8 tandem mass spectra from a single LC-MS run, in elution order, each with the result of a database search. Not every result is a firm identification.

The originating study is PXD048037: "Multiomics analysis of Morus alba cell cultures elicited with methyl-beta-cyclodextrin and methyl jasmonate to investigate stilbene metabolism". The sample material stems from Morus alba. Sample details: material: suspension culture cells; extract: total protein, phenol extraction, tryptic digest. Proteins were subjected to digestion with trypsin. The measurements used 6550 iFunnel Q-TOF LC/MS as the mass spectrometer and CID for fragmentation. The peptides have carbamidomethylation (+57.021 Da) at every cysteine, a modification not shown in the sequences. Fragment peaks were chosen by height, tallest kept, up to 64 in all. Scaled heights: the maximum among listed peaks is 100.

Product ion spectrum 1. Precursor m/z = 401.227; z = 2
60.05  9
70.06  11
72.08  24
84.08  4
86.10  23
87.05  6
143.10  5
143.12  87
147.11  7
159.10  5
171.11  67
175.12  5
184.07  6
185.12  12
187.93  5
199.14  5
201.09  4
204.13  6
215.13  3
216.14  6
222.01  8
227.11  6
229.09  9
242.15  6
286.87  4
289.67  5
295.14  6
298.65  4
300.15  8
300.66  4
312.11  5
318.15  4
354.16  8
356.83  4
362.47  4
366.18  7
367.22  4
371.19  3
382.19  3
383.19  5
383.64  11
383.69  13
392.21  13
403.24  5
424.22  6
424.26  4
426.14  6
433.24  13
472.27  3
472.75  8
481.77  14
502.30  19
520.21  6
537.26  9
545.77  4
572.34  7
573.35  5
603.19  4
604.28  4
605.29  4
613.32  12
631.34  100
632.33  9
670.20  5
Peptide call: AVEALNGK 80%; alternatively anything else 20%
Peaks accounted for: 631.34 y6 | 143.12 a2 | 171.11 b2 | 72.08 imm V | 86.10 imm L/I | 392.21 precursor-H2O^2 | 613.32 y6-H2O | 300.15 b3 | 147.11 y1 | 204.13 y2 | 87.05 imm N | 201.09 int EA | 371.19 b4

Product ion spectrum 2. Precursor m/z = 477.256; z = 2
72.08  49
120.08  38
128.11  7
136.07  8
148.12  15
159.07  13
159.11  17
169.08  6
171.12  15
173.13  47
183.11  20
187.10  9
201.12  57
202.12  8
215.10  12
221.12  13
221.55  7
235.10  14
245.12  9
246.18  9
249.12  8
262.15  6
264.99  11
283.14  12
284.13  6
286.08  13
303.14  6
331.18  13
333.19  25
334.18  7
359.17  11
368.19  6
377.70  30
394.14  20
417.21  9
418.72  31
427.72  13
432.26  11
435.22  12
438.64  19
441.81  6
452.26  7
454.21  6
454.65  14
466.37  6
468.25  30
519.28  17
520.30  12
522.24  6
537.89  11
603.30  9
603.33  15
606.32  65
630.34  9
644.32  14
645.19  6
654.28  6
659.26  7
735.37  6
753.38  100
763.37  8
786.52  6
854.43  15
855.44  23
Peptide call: VTFSSVASR 99%
Residues whose order the peaks leave open: S8-R9
Peaks accounted for: 753.38 y7 | 606.32 y6 | 201.12 b2 | 72.08 imm V | 173.13 a2 | 120.08 imm F | 418.72 y8-H2O^2 | 468.25 precursor-H2O^2 | 333.19 y3 | 183.11 b2-H2O | 519.28 y5 | 854.43 y8 | 427.72 y8^2 | 159.07 int AS | 435.22 b4 | 432.26 y4 | 417.21 b4-H2O | 245.12 y2-NH3 | 603.30 b6-H2O | 187.10 int SV | 262.15 y2 | 735.37 y7-H2O | 522.24 b5 | 368.19 y7-H2O^2

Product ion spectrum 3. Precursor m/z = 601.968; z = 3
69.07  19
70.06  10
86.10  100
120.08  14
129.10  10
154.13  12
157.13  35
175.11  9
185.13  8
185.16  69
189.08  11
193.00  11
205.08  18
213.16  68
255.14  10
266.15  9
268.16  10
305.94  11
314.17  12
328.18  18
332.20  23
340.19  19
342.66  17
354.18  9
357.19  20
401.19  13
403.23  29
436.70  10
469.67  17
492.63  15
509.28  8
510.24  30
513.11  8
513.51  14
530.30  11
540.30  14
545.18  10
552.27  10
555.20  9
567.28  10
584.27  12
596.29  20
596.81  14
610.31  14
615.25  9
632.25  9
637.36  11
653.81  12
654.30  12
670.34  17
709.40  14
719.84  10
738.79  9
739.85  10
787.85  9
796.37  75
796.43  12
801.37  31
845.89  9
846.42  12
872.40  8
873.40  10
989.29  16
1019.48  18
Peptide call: IVDGLDGDSSHAPPPAGAK 90%
Residues whose order the peaks leave open: I1-V2, G4-L5, D8-S9, S10-A12, P13-K19
Peaks accounted for: 86.10 imm L/I | 796.37 y17^2 | 185.16 a2 | 213.16 b2 | 596.29 y13^2 | 328.18 b3 | 670.34 b7 | 654.30 y14^2+i | 584.27 b12^2 | 653.81 y14^2 | 637.36 y7 | 70.06 imm P | 787.85 y17-NH3^2 | 266.15 int APP | 872.40 b9

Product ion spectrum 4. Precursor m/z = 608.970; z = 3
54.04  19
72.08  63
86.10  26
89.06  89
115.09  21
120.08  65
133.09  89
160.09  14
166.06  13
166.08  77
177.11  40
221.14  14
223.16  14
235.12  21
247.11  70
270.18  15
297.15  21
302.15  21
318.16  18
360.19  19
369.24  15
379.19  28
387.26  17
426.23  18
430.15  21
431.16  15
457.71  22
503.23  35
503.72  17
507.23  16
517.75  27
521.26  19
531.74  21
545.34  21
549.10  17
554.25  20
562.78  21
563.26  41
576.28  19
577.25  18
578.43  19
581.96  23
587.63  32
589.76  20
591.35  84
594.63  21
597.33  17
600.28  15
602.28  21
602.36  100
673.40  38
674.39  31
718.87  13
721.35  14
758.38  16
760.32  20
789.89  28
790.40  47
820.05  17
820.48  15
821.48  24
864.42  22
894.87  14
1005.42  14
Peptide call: VM(ox)LYHQGCFAGGTVLR 90%
Residues whose order the peaks leave open: V1-M2, Y4-C8, G12-T13, V14-R16
Peaks accounted for: 602.36 y6 | 247.11 b2 | 120.08 imm F | 72.08 imm V | 790.40 y14^2+i | 673.40 y7 | 503.23 b8^2 | 587.63 precursor-CH4SO^3 | 789.89 y14^2 | 86.10 imm L/I | 545.34 y5 | 360.19 b3 | 387.26 y3 | 820.48 y8 | 1005.42 b8

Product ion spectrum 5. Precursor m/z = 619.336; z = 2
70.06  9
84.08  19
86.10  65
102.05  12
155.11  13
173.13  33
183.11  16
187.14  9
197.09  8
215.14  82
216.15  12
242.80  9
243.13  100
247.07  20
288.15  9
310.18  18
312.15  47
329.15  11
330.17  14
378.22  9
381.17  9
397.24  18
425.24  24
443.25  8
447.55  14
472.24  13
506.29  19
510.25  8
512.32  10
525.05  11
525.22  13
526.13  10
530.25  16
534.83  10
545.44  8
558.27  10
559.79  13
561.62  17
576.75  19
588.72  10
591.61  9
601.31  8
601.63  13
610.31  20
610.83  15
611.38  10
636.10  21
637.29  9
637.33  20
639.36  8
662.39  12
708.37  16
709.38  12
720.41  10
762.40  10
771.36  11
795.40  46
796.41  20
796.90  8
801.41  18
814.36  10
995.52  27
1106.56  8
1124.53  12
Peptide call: LESISAMPVYK 90%
Residues whose order the peaks leave open: L1-E2, P8-K11
Peaks accounted for: 243.13 b2 | 215.14 a2 | 86.10 imm L/I | 312.15 b3-H2O | 795.40 y7 | 995.52 y9 | 425.24 b4-H2O | 610.31 precursor-H2O^2 | 637.33 y5 | 506.29 y4 | 708.37 y6 | 330.17 b3 | 102.05 imm E | 70.06 imm P | 288.15 int SIS | 443.25 b4 | 601.31 b6 | 1106.56 y10-H2O

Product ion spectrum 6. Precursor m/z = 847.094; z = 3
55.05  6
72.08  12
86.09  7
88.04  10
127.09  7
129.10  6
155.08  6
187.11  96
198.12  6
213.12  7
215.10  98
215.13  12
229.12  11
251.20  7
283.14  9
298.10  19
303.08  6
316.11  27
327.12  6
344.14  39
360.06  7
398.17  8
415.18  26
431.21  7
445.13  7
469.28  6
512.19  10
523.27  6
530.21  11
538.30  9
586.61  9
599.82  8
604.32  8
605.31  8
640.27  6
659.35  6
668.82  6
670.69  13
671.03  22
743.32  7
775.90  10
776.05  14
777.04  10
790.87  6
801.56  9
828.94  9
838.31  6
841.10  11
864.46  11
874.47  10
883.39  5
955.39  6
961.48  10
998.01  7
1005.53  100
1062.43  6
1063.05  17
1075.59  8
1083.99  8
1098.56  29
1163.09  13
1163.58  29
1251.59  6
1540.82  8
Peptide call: DVEADPNAATRPVEISGTLDNINK 90%
Residues whose order the peaks leave open: D1-V2, P6-A8, T10-V13, E14-I15, G17-K24
Peaks accounted for: 1005.53 y19^2 | 215.10 b2 | 187.11 a2 | 344.14 b3 | 1098.56 y21^2 | 1163.58 y22^2+i | 316.11 int EAD | 415.18 b4 | 298.10 int EAD-H2O | 1063.05 y20^2 | 1163.09 y22^2 | 72.08 imm V | 841.10 precursor-H2O^3 | 530.21 b5 | 229.12 int VE | 864.46 y16^2 | 512.19 b5-H2O | 961.48 y9 | 874.47 y8 | 88.04 a1 | 828.94 y15^2 | 86.09 imm L/I | 668.82 b13^2 | 883.39 b9

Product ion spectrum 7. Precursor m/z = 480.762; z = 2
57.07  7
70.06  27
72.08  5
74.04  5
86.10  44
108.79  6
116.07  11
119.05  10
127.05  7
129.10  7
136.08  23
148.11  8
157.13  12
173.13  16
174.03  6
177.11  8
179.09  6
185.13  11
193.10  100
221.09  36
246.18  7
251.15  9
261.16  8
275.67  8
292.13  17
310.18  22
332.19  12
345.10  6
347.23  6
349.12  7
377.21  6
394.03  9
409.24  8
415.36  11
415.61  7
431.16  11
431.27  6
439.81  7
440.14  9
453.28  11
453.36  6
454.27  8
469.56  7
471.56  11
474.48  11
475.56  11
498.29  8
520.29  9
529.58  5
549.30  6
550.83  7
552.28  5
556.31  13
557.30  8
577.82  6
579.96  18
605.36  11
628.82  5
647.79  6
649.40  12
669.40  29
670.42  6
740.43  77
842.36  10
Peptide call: GYALFVYK 98%
Residues whose order the peaks leave open: G1-Y2, Y7-K8
Peaks accounted for: 193.10 a2 | 740.43 y6 | 86.10 imm L/I | 221.09 b2 | 669.40 y5 | 136.08 imm Y | 310.18 y2 | 292.13 b3 | 556.31 y4 | 409.24 y3 | 261.16 int LF | 129.10 y1-H2O | 431.27 int ALFV | 72.08 imm V | 552.28 b5

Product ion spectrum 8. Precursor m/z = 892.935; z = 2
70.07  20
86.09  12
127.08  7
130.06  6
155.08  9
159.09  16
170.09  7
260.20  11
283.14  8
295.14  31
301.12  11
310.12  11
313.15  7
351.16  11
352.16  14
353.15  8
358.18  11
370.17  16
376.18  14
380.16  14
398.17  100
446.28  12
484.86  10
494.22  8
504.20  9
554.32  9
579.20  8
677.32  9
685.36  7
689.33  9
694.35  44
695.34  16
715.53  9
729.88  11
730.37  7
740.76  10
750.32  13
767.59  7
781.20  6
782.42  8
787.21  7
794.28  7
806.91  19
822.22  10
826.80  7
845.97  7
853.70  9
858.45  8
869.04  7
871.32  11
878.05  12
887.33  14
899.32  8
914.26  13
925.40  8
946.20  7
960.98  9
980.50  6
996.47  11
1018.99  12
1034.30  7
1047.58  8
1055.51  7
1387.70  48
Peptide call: DGPGAPGGESWTVQWLK 90%
Residues whose order the peaks leave open: D1-G2, P3-G4, P6-E9, S10-Q14, L16-K17
Peaks accounted for: 398.17 b5 | 1387.70 y12 | 694.35 y12^2 | 70.07 imm P | 806.91 y15^2 | 370.17 a5 | 380.16 b5-H2O | 446.28 y3 | 86.09 imm L/I | 260.20 y2 | 729.88 y13^2 | 283.14 int GPGA | 1047.58 y8 | 685.36 y12-H2O^2